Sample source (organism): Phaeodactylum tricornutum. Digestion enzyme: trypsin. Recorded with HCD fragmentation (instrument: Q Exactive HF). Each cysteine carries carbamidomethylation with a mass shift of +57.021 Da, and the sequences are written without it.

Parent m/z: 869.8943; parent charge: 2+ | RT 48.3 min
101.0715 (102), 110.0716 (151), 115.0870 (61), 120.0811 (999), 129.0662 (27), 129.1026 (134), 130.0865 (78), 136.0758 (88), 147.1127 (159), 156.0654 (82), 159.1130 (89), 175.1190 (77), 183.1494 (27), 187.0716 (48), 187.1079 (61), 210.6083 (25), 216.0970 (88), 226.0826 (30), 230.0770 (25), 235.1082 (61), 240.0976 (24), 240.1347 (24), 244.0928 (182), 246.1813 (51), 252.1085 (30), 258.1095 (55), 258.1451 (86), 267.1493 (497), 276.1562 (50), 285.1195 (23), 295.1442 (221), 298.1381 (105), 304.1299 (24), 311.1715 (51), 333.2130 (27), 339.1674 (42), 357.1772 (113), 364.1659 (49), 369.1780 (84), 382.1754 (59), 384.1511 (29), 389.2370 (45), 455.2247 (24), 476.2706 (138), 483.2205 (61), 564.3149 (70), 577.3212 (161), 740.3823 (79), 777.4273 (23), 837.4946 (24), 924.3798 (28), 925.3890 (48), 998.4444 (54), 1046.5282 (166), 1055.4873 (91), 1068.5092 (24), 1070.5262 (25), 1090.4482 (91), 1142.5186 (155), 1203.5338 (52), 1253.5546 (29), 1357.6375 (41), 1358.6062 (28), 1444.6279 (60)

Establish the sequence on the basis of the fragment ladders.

The precursor sits at m/z 869.8943 with charge 2+, so the neutral mass is 1737.774 Da.

y ladder, read from the C-terminal end, beginning with water plus a proton (19.018):
y1 147.1127: +128.0949 = K
y2 276.1562: +129.0435 = E
y3 389.2370: +113.0808 = L/I
y4 476.2706: +87.0336 = S
y5 577.3212: +101.0506 = T
y6 740.3823: +163.0611 = Y
y? 1055.4873: +315.1050 = possibly E + W (order not shown)
y? 1142.5186: +87.0313 = S
y? 1444.6279: +302.1093 = a stretch of undetermined residues
The last y ion falls 294.15 short of MH+, which corresponds to a gap consistent with F + F

We read the b series from the N-terminus, starting from a proton (1.007):
b2 295.1442: +294.1369 = a gap consistent with F + F
b3 382.1754: +87.0312 = S

From b 382.1754, y 1142.5186 and the neutral mass: 215.09 = possibly N + T, or Q + S (order not shown)

So far the sequence reads <294.1369>S<215.09>S<315.1050>YTSLEK, with masses in place of the unread parts. Each L may be isoleucine.

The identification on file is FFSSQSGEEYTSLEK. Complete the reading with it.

294.1369: FF, 294.137 by calculation
215.09: SQ, 215.091 by calculation
315.1050: GEE, 315.107 by calculation
Its calculated mass is 1737.773 Da, and the precursor gives 1737.774.

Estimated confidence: confident, 99%
Labelled peaks:
147.1127	y1
276.1562	y2
389.2370	y3
476.2706	y4
577.3212	y5
740.3823	y6
1055.4873	y9
1142.5186	y10
1444.6279	y13
295.1442	b2
382.1754	b3
129.1026	y1-H2O
130.0865	y1-NH3
258.1451	y2-H2O
1253.5546	y11-NH3
364.1659	b3-H2O
267.1493	a2
187.0716	internal GE
216.0970	internal SQ
235.1082	internal FS
101.0715	Imm-Q
120.0811	Imm-F
136.0758	Imm-Y